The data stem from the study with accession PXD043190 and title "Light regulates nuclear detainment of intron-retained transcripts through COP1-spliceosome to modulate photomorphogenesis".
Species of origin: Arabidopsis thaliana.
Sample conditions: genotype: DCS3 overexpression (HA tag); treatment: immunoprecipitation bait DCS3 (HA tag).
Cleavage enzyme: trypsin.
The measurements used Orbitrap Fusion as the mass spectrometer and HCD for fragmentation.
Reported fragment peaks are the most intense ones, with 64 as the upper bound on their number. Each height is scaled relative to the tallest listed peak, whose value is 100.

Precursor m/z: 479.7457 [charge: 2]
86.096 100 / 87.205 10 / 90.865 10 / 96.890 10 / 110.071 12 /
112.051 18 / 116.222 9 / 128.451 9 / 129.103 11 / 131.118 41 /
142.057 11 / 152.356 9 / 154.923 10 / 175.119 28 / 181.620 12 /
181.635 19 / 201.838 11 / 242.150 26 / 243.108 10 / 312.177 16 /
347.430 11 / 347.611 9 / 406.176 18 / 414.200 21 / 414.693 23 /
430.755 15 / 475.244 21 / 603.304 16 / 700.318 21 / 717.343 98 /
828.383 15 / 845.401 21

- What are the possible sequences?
  - IQNQYHR (prob. 99%)

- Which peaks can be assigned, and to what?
  * 86.096 = imm L/I
* 110.071 = imm H
* 175.119 = y1
* 242.150 = b2
* 243.108 = int(QN)
* 312.177 = y2
* 414.693 = y6-NH3++
* 475.244 = y3
* 603.304 = y4
* 700.318 = y5-NH3
* 717.343 = y5
* 845.401 = y6

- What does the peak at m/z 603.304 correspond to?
  The peak at m/z 603.304 comes from y4, that is, the last 4 residues (QYHR), charge 1+.